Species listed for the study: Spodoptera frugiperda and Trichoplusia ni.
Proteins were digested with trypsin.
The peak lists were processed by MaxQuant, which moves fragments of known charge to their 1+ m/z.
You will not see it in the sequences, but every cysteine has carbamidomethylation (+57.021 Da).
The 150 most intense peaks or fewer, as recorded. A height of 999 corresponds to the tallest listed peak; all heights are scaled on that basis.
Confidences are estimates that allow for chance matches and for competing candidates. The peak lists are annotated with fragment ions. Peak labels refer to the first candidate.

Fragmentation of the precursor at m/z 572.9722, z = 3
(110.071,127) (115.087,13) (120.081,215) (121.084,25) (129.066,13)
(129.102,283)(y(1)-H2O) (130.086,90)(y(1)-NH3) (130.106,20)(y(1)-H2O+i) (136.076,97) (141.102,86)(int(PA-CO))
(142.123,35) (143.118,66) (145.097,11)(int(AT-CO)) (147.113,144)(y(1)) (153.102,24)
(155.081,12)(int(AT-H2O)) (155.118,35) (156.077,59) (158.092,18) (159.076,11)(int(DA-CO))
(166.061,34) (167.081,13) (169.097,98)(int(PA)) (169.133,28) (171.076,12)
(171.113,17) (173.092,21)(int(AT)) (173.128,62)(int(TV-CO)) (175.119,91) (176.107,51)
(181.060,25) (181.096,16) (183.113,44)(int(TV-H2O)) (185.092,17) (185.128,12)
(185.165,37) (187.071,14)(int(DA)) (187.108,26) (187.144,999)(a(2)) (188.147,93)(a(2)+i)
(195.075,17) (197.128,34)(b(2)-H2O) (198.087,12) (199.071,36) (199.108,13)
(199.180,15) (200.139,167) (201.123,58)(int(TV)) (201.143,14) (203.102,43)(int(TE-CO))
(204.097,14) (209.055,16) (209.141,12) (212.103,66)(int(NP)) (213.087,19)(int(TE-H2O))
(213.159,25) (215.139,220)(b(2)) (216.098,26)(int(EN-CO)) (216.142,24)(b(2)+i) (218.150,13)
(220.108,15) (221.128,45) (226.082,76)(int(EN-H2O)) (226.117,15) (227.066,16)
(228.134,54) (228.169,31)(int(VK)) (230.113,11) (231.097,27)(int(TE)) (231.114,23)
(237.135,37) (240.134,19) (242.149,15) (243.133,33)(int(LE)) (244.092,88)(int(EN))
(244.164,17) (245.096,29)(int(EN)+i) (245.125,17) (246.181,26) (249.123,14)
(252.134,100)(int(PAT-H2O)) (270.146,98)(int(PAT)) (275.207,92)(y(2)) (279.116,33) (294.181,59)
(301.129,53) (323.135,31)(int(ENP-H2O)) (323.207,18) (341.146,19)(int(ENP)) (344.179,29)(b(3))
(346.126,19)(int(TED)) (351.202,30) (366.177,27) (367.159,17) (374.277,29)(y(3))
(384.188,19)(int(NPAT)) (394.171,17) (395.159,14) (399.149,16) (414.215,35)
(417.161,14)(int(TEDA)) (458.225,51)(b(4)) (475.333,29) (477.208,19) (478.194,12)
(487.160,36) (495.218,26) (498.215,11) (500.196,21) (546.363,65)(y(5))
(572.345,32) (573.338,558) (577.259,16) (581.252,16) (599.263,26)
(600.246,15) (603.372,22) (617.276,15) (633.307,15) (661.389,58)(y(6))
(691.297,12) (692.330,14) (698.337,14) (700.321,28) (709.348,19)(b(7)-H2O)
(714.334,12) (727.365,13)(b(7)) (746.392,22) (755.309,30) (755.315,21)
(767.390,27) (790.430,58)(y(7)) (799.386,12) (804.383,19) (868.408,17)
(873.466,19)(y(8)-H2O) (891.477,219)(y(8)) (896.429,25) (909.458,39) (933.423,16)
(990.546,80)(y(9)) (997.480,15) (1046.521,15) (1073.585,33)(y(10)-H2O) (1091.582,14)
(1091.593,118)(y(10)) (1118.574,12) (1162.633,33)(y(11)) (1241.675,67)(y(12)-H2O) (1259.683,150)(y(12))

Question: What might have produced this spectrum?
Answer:
* TLENPATVTEDATVKK (confident)

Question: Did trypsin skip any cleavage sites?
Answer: The chain stayed uncut after K15, which makes 1.